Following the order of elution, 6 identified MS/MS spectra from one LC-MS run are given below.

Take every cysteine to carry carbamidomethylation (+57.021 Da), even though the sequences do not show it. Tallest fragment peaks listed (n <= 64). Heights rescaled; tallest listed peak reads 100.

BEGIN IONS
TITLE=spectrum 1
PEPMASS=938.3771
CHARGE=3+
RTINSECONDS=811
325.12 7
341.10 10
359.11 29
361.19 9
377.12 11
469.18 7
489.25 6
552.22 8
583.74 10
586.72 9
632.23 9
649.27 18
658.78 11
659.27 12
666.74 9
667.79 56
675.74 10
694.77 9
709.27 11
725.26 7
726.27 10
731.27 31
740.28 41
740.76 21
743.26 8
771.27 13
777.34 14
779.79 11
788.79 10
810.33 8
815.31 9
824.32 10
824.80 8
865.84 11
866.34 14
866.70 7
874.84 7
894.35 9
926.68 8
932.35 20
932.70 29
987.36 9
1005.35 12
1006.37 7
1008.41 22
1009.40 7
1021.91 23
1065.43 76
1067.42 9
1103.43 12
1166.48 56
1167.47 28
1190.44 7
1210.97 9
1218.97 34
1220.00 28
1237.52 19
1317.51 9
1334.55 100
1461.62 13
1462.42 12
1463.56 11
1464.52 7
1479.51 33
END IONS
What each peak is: y3 = 361.19 | y4 = 489.25 | y5 = 649.27 | y6 = 777.34 | y7(2+) = 469.18 | y8 = 1008.41 | y9 = 1065.43 | y10 = 1166.48 | y10(2+) = 583.74 | y11 = 1237.52 | y12 = 1334.55 | y12(2+) = 667.79 | y18(2+) = 1021.91 | y21(2+) = 1218.97 | y22(3+) = 866.34 | b3 = 377.12 | b6 = 771.27 | b8 = 1005.35 | b10 = 1190.44 | b11(2+) = 675.74 | b12 = 1479.51 | b12(2+) = 740.28 | b13(2+) = 788.79 | b14(2+) = 824.32 | b15(2+) = 874.84 | y5-NH3 = 632.23 | y12-NH3 = 1317.51 | y12-H2O(2+) = 658.78 | y12-NH3(2+) = 659.27 | b3-H2O = 359.11 | b8-H2O = 987.36 | b10-H2O(2+) = 586.72 | b11-H2O(2+) = 666.74 | b12-H2O(2+) = 731.27 | b13-H2O(2+) = 779.79 | b14-H2O(2+) = 815.31 | b15-H2O(2+) = 865.84 | b16-H2O(2+) = 894.35 | precursor-H2O(3+) = 932.35 | precursor-NH3(3+) = 932.70
Peptide: ESCPCHPHGQCEPATGACQCQADR
Assignment confidence: very strong, 99%

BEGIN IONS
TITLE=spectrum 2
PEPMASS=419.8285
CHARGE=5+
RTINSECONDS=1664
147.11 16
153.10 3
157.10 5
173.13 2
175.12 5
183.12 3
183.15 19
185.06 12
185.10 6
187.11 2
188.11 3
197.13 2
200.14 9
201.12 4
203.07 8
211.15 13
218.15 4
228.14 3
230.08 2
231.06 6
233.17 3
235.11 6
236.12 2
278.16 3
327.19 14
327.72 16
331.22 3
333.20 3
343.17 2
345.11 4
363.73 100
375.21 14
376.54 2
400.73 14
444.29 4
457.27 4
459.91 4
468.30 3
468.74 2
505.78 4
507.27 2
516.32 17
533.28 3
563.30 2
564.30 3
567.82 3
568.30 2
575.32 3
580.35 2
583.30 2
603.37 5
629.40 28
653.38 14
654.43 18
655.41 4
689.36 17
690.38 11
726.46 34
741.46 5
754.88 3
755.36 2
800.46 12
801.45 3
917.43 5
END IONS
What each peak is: y1 = 147.11 | y2 = 278.16 | y3 = 375.21 | y3(2+) = 188.11 | y14(3+) = 564.30 | b7(2+) = 468.74 | b9(2+) = 567.82 | b11(2+) = 689.36 | b11(3+) = 459.91 | b12(2+) = 754.88
Peptide: KLYEQHHVVQDMLVPMK
Assignment confidence: strong, 90%

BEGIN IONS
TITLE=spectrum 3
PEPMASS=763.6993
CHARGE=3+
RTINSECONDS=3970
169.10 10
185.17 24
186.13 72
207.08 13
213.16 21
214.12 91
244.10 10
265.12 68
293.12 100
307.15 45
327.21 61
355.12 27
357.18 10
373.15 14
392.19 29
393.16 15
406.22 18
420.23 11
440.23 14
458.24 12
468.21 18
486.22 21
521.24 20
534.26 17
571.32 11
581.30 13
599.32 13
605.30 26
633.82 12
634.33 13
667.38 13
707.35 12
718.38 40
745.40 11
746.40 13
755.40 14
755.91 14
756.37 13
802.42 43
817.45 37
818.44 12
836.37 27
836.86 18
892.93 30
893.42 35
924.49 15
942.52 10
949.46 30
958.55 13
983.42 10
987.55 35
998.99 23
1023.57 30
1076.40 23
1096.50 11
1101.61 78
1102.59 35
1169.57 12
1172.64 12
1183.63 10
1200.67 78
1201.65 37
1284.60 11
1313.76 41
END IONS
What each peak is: y2 = 307.15 | y3 = 406.22 | y4 = 521.24 | y5 = 634.33 | y7 = 802.42 | y13(2+) = 756.37 | y14(2+) = 836.37 | y16(2+) = 949.46 | y17(2+) = 998.99 | b2 = 293.12 | b3 = 392.19 | a2 = 265.12
Peptide: YEVLLCVQDHDDPAIDVCK
Assignment confidence: strong, 90%
Probable co-eluting peptide: NVIVNGLVLASDGQK [z=2] - b2 = 214.12 | b3 = 327.21 | y5 = 534.26 | y6 = 605.30 | y7 = 718.38 | y8 = 817.45 | y11 = 1101.61 | y12 = 1200.67 | y13 = 1313.76

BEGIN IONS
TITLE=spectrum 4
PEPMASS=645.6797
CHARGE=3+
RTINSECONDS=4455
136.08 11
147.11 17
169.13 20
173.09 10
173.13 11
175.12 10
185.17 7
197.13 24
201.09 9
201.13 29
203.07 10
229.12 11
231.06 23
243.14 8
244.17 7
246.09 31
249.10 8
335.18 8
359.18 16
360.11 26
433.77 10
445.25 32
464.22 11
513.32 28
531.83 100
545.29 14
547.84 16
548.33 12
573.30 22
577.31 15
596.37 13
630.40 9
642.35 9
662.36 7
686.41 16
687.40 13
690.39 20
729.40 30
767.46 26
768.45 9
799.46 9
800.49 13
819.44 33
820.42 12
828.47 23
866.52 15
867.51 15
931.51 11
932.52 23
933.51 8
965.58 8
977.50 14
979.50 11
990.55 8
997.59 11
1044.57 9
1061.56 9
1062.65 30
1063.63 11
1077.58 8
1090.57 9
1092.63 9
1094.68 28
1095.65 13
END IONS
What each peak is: y1 = 175.12 | y4 = 513.32 | y5 = 642.35 | y6 = 729.40 | y7 = 828.47 | b8 = 979.50 | immonium Y = 136.08
Peptide: LFQEYANLQVSEPQIR
Assignment confidence: strong, 90%

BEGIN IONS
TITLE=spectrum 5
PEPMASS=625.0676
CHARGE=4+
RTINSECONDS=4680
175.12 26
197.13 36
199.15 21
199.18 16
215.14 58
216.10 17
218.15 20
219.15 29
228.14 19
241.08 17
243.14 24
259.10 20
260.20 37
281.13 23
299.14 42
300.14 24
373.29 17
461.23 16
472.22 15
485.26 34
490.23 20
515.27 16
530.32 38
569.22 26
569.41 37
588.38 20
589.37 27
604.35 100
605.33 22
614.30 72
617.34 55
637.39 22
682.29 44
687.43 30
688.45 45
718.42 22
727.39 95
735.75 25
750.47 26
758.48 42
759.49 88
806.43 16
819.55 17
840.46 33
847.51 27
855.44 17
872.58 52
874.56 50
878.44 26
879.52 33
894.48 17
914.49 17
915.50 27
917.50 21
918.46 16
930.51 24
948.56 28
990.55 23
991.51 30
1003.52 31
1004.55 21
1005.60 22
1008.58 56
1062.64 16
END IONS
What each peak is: y1 = 175.12 | y3 = 485.26 | y4 = 614.30 | y5 = 727.39 | y6 = 840.46 | b2 = 199.15 | y4-NH3(2+) = 299.14
Peptide: VVTNYNSAHDQNSNLLIEYFR
Assignment confidence: strong, 90%

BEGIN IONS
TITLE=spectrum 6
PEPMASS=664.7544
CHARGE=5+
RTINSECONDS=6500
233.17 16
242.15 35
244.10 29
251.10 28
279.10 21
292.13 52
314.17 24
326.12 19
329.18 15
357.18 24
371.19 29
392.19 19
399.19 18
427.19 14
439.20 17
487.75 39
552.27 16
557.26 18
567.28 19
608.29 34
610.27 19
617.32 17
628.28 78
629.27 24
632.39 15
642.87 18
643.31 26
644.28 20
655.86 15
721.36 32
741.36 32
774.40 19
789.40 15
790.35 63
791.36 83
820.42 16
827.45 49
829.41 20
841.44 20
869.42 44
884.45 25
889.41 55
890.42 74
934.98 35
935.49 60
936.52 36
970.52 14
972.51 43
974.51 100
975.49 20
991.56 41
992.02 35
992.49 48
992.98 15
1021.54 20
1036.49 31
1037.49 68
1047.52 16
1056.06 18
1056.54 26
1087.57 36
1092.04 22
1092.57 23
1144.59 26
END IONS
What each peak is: y8 = 970.52 | y10 = 1144.59 | y16(2+) = 884.45 | y17(2+) = 934.98 | y19(2+) = 1056.06 | b4 = 427.19 | b6 = 628.28 | b7 = 741.36 | b7(2+) = 371.19 | b8 = 869.42 | b16(2+) = 820.42 | y19-NH3(2+) = 1047.52 | b6-H2O = 610.27 | y17(2+) M+1 = 935.49
Peptide: HTSTSNIQVGLAELTSVSNHVSSPFELSIHK
Assignment confidence: strong, 90%

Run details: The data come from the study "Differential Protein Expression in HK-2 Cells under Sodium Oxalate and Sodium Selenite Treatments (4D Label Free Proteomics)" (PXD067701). Material from Homo sapiens was analysed. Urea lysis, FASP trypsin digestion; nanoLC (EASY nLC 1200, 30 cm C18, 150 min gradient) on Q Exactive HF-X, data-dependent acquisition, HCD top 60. Conditions of this sample: strain: HK-2; material: cells; treatment: sodium oxalate. The protein sample was treated with trypsin for digestion. Fragmentation = HCD.